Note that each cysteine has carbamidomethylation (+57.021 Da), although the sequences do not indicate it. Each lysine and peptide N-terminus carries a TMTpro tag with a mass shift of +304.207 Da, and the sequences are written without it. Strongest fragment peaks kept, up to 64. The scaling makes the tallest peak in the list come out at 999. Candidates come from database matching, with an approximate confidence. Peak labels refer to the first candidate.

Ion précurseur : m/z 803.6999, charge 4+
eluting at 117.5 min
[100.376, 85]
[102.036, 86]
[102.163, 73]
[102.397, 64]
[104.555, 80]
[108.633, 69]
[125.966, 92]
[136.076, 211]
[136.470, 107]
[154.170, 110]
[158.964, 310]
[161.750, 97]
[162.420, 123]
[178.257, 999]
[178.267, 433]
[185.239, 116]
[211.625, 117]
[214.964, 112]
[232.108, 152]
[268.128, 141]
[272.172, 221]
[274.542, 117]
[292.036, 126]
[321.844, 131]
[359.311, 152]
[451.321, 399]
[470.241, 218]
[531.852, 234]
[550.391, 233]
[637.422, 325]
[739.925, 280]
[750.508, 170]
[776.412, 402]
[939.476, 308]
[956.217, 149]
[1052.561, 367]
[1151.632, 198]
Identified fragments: 451.321 (y(1) +K) | 550.391 (y(2) +V) | 637.422 (y(3) +S) | 750.508 (y(4) +L) | 739.925 (y(10)^2+) | 776.412 (b(4)) | 939.476 (b(5) +Y) | 1052.561 (b(6) +L) | 1151.632 (b(7) +V) | 136.076 (imm(Y))
Matches:
1) DQVEYLVQQNVIPPFCNLLSVK | 90%
Mods: only the fixed ones
Calculated mass: 3210.7608 Da
From protein: Importin subunit alpha-4 (Kpna3, O35344)
Protein's organism: Mus musculus
Order taken from the database: D1-E4, Q8-I12, P13-L18

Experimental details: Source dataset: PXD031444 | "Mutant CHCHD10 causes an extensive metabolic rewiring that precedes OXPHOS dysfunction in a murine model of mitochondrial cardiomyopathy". This one is from Mus musculus. Cleavage enzyme: trypsin. Fragmentation was carried out by HCD, with Orbitrap Fusion Lumos as the instrument.